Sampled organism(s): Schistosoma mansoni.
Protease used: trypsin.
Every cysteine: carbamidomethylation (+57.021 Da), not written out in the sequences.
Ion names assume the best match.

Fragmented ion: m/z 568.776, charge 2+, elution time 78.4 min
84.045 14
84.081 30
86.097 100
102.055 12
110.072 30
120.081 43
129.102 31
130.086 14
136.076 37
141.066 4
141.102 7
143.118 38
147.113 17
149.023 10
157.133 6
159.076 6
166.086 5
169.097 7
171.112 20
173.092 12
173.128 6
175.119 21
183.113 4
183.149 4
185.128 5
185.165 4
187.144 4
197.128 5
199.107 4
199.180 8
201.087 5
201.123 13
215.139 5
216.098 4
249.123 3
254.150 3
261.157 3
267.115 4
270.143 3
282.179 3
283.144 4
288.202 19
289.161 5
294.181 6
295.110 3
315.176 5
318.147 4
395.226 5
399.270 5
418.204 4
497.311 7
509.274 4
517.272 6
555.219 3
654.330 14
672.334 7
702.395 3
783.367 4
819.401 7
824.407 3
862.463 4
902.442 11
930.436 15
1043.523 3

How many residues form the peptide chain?
Its length is 9 residues.

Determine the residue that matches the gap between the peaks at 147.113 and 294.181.
The peaks are 147.068 apart, matching phenylalanine (F) with residue mass 147.068.

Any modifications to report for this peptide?
Yes - oxidation on M3.

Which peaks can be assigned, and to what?
K-NH3 immonium at 84.08, F immonium at 120.08, y1-H2O at 129.10, y1-NH3 at 130.09, Y immonium at 136.08, a2 at 143.12, y1 at 147.11, b2 at 171.11, b3-CH4SO at 254.15, y2 at 294.18, b3 at 318.15, y3 at 395.23, y4 at 509.27, y5 at 672.33, y6 at 819.40, y7-CH4SO at 902.44

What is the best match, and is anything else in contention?
AVM(+15.99)FYNTFK - 99%

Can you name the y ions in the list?
y1, y2, y3, y4, y5 and y6.

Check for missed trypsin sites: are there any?
No.